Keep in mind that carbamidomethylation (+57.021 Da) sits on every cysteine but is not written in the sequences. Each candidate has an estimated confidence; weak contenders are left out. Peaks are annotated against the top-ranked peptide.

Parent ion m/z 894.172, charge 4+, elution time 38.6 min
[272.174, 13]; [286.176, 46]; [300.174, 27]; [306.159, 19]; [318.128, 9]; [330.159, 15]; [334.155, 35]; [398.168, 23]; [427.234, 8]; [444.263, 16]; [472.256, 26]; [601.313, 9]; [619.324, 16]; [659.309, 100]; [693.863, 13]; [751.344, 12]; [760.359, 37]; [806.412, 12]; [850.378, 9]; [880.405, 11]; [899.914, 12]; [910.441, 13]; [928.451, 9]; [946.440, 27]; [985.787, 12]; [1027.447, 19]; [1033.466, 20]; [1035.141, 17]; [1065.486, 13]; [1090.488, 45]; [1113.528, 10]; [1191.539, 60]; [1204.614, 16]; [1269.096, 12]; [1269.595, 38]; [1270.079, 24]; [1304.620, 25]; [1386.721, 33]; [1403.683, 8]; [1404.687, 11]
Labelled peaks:
- y6, 659.309
- y6^2, 330.159
- y7, 760.359
- y8, 946.440
- y9, 1033.466
- y10, 1090.488
- y11, 1191.539
- y12, 1304.620
- y13, 1403.683
- y23^2, 1269.096
- y26^3, 985.787
- b3, 286.176
- b4, 472.256
- b5, 619.324
- y14-NH3^2, 751.344
- b5-H2O, 601.313
- a4, 444.263
- int WF-CO, 306.159
- int WM, 318.128
- int WF, 334.155
- y13 M+1, 1404.687
Top hit: TALWFWMTPQSPKPSCHDVITGSWTPSNADR - fairly confident
PTMs: only the fixed ones
Calculated mass: 3572.6605 Da
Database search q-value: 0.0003
Protein: chitinase (GSMUA_190570.1, A0A804IH58)
Observed mass: 3572.659 Da
Order not fixed by the main ion series: T1-L3, W6-T8, P9-D18, P26-R31

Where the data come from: Sample organism: Musa AAB Group. Recorded for this sample: material: fruit pulp; extract: phenol extraction, ammonium acetate precipitation, tryptic digest. Digestion protease: trypsin. Instrument = Q Exactive.